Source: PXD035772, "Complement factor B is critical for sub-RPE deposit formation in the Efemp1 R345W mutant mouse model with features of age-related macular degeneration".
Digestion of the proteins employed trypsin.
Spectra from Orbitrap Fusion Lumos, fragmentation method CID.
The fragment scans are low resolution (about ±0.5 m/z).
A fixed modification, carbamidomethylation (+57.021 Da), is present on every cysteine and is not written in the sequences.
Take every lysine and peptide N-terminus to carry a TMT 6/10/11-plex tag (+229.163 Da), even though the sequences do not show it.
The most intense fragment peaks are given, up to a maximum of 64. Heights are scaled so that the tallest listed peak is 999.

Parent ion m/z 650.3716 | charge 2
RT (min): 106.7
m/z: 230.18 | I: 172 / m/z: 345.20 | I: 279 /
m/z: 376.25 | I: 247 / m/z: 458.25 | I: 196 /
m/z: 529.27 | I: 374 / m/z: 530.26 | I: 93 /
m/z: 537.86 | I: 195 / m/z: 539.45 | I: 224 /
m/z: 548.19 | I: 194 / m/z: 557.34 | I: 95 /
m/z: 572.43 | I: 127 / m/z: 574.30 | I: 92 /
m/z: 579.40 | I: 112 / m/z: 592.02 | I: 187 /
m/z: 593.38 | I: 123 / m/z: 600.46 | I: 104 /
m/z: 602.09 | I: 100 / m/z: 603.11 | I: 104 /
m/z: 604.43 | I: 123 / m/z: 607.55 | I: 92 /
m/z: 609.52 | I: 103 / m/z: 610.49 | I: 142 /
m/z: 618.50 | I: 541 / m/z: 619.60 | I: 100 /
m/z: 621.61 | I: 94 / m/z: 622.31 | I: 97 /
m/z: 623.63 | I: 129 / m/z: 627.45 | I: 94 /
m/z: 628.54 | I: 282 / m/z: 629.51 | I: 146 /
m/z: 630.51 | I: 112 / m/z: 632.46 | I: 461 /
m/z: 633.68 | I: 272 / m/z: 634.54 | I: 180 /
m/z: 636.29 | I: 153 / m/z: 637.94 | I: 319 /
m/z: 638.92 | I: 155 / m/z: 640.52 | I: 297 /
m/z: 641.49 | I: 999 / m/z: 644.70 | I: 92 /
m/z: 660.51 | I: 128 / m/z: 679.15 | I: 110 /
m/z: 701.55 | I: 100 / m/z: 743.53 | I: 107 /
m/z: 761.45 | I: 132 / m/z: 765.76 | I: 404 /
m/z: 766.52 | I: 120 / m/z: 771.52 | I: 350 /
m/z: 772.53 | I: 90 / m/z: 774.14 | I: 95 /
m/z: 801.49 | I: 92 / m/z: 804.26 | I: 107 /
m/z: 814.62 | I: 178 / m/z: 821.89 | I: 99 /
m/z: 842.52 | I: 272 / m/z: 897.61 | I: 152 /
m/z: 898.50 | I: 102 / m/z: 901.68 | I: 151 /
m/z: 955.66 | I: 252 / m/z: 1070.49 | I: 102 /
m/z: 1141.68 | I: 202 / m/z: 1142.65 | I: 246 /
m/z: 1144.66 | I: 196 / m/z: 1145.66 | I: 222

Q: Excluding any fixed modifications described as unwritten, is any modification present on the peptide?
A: Nope.

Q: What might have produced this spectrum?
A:
#1 DLAMTYK	almost certain, 99%

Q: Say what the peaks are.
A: {"641.49": "p-H2O^2+", "529.27": "b3", "771.52": "y4", "640.52": "y3", "345.20": "b1", "842.52": "y5", "955.66": "y6", "376.25": "y1", "539.45": "y2", "458.25": "b2", "761.45": "b5", "660.51": "b4", "743.53": "b5-H2O", "530.26": "b3 isotope", "772.53": "y4 isotope"}